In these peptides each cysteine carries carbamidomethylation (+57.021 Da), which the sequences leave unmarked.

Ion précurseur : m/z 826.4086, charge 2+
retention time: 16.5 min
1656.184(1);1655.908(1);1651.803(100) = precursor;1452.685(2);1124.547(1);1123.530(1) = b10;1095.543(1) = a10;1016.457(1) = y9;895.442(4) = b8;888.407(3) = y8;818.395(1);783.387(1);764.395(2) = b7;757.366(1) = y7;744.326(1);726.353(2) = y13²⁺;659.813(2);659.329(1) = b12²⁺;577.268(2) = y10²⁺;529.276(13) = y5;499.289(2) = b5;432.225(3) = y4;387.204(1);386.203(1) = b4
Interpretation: SLQGLHQMPMPPMGK, probability 99%
Modified residues: none
Precursor mass error: -1.1 ppm
Explained intensity: 91%
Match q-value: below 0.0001
Protein: PDZ/DHR/GLGF domain protein (Amuc_1844, B2UN50)
Location: 232-246
Neutral mass: 1650.803 Da

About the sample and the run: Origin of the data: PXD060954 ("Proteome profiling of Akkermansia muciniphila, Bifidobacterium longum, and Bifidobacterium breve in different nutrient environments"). The origin of the sample is Akkermansia muciniphila ATCC BAA-835. The peptides result from digestion with trypsin. Instrument used: timsTOF Pro.